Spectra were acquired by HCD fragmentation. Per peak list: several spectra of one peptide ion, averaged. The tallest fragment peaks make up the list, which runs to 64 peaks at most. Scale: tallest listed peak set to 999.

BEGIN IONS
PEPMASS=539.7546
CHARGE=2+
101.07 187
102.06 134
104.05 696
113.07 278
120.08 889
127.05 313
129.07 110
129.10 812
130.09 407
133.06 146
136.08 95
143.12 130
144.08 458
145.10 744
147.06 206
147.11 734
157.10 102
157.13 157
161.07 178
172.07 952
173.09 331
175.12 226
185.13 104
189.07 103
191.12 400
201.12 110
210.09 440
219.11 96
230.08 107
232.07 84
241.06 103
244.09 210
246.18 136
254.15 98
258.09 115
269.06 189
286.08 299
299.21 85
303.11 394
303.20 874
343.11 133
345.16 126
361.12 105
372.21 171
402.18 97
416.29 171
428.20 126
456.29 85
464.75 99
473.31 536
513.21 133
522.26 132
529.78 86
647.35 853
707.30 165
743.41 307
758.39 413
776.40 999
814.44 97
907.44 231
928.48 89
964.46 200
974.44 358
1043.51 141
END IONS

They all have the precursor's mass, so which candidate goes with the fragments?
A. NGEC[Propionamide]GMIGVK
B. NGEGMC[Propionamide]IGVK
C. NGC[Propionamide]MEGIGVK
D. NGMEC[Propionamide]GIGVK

NGMEC[Propionamide]GIGVK, labeled D.

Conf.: near certain
Marked peaks: imm(E) 102.06, imm(M) 104.05, y1-H2O 129.10, y1-NH3 130.09, a2 144.08, y1 147.11, internal GV 157.10, internal GM-CO 161.07, b2 172.07, internal GM 189.07, internal C[Propionamide]G 232.07, y2 246.18, b3-NH3 286.08, b3 303.11, y3 303.20, internal EC[Propionamide]G-H2O 343.11, internal C[Propionamide]GI 345.16, internal EC[Propionamide]G 361.12, internal C[Propionamide]GIG 402.18, y4 416.29, y5 473.31, y6 647.35, y7-H2O 758.39, y7 776.40, y8 907.44, y9 964.46